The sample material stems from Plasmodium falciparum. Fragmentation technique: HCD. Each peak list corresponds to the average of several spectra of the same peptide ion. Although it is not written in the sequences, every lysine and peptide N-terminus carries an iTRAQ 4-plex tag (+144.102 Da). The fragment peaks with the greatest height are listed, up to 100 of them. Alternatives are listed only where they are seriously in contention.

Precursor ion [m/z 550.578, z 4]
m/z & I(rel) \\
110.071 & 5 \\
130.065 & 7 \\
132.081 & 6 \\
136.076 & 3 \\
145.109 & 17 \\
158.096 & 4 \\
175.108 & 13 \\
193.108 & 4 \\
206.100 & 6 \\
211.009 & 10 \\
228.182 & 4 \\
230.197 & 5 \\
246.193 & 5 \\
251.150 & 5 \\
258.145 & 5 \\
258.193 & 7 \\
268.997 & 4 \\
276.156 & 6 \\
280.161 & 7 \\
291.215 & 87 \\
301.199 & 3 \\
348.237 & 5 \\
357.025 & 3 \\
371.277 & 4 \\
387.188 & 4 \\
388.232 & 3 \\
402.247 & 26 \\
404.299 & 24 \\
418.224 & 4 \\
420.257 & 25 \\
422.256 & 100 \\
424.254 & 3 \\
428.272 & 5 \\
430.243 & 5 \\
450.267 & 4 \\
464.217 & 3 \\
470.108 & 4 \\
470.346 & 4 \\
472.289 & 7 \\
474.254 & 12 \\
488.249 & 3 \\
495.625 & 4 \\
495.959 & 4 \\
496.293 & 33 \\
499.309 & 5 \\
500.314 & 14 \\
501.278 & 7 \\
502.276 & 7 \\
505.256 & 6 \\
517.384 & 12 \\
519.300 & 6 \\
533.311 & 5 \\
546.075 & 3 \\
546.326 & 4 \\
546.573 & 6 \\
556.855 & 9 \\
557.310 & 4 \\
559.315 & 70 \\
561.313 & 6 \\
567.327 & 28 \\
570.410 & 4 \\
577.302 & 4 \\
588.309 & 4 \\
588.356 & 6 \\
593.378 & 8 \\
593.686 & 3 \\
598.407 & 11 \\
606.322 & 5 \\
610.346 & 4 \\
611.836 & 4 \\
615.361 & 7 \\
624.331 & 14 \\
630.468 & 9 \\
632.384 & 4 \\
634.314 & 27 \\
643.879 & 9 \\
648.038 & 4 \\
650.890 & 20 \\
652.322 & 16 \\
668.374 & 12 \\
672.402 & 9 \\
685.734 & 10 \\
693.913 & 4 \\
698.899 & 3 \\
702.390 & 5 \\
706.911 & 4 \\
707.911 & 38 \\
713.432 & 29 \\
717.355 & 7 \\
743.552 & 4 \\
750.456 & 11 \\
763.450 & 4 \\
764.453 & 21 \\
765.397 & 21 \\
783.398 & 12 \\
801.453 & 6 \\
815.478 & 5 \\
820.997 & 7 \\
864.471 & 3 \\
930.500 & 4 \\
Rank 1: LLNLDSIKDNLLHMK
Match confidence: 0.99
PTMs: only the fixed ones | Molecular formula: C90[13C]9H171N24[15N]3O26S | Matched intensity: 51% | Backbone bonds with an ion: 12 of 14 | Order not shown by the fragments: N3-L4, S6-I7
Matched peaks: 110.07 (imm. H); 145.11 (whole tag); 230.20 (a1); 251.15 (internal LH); 258.19 (b1); 280.16 (y3++); 291.22 (y1); 371.28 (b2); 388.23 (internal KD); 422.26 (y2); 450.27 (y6++); 496.29 (y10+++); 502.28 (internal KDN); 546.08 (precursor-H2O++++); 546.33 (precursor-NH3++++); 546.57 (precursor-NH3++++ isotope); 559.32 (y3); 570.41 (a4); 588.36 (internal DSIK); 593.38 (b8++); 598.41 (b4); 610.35 (y13+++); 615.36 (internal IKDN); 643.88 (y8++); 648.04 (y14+++); 650.89 (b9++); 672.40 (y4); 707.91 (b10++); 713.43 (b5); 764.45 (b11++); 801.45 (y11++); 821.00 (b12++)